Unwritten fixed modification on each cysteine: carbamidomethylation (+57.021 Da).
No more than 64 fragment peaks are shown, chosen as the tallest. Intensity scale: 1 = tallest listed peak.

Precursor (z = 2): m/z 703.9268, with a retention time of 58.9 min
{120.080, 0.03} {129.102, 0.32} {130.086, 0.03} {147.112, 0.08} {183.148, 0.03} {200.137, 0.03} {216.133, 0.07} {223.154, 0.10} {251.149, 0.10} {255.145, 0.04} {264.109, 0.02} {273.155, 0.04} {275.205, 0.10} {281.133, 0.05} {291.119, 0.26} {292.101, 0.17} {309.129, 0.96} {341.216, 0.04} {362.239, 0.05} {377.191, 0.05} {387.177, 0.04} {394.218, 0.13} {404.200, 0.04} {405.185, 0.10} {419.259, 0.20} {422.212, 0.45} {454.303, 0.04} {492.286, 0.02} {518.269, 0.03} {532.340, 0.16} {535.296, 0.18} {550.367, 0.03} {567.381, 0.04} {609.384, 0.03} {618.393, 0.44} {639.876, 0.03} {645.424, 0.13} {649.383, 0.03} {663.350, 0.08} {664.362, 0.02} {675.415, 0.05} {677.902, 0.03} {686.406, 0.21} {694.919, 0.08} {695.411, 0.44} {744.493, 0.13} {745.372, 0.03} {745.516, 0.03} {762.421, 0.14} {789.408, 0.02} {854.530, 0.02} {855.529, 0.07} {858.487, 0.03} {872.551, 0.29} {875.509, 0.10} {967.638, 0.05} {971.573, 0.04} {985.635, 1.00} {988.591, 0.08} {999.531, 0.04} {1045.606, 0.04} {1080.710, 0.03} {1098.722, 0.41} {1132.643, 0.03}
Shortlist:
* GNHIIQVLLGSKK 99%
PTMs: none
Intensity explained: 91%
Bond coverage: 12 of 12
Source protein: Guanyl-specific ribonuclease pgl-1 (pgl-1, Q9TZQ3)
Protein positions: 312-324
Taxon: Caenorhabditis elegans
Cleavage: one end was not made by the enzyme
Order not fixed by the main ion series: none
Fragment annotation: y1-H2O = 129.10; y1-NH3 = 130.09; y1 = 147.11; internal-SK = 216.13; internal-HI-CO = 223.15; internal-HI = 251.15; internal-GSK-H2O = 255.15; internal-GSK = 273.16; y2 = 275.21; a3 = 281.13; b3-H2O = 291.12; b3-NH3 = 292.10; b3 = 309.13; internal-IQV = 341.22; y3 = 362.24; a4 = 394.22; b4-H2O = 404.20; b4-NH3 = 405.19; y4 = 419.26; b4 = 422.21; internal-IIQV = 454.30; b5-NH3 = 518.27; y5 = 532.34; b5 = 535.30; y11-H2O++ = 609.38; y11++ = 618.39; y6 = 645.42; b6 = 663.35; y12++ = 675.42; parent-H2O++ = 694.92; parent-NH3++ = 695.41; y7 = 744.49; b7 = 762.42; y8-H2O = 854.53; y8-NH3 = 855.53; b8-NH3 = 858.49; y8 = 872.55; b8 = 875.51; y9-H2O = 967.64; b9-NH3 = 971.57; y9 = 985.64; b9 = 988.59; b10 = 1045.61; y10-H2O = 1080.71; y10 = 1098.72; b11 = 1132.64

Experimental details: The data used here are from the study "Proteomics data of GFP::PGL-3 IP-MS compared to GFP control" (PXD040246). Species: Caenorhabditis elegans. Recorded for this sample: material: embryos; treatment: heat stress (26 °C); extract: GFP-Trap immunoprecipitation. Protein digestion was performed with trypsin. Instrument used: Orbitrap Exploris 480. Fragmentation used: HCD.